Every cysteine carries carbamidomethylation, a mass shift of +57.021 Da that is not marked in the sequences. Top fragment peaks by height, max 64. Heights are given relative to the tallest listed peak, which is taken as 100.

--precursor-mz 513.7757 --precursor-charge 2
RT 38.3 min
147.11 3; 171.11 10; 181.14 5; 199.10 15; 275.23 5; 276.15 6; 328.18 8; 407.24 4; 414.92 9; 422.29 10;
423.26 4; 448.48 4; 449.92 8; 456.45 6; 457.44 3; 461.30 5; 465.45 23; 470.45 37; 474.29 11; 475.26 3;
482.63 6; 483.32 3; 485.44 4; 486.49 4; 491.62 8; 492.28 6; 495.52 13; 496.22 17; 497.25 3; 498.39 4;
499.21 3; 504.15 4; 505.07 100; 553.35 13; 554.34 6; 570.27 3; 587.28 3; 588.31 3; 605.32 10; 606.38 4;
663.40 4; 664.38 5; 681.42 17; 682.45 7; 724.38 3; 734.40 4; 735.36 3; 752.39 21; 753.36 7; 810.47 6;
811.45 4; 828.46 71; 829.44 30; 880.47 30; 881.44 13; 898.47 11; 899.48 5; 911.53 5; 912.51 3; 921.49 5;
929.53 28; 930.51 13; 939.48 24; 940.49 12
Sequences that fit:
#1 PTFQMFKK - 0.99
Modified residues: none
Formula: C49H75N11O11S
Theoretical neutral mass: 1025.5368 Da
Mass error: +0.0 ppm
Intensity explained: 69%
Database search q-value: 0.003
Termini: one end was not made by the enzyme
Order taken from the database: none
Assignments: y1 at 147.11, a2 at 171.11, b2-H2O at 181.14, b2 at 199.10, y2 at 275.23, b3-H2O at 328.18, y6++ at 414.92, y3 at 422.29, y7++ at 465.45, b4 at 474.29, b4 isotope at 475.26, precursor-H2O++ at 505.07, y4 at 553.35, y4 isotope at 554.34, b5-H2O at 587.28, b5 at 605.32, b5 isotope at 606.38, y5-H2O at 663.40, y5-NH3 at 664.38, y5 at 681.42, y5 isotope at 682.45, a6 at 724.38, b6-H2O at 734.40, b6 at 752.39, b6 isotope at 753.36, y6-H2O at 810.47, y6 at 828.46, y6 isotope at 829.44, b7 at 880.47, b7 isotope at 881.44, y7-H2O at 911.53, y7 at 929.53, y7 isotope at 930.51

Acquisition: Instrument: Orbitrap Fusion ETD; fragmentation: CID. Fragments were measured at unit resolution, so match them within 0.5 m/z. Sample: chemically synthesised peptides.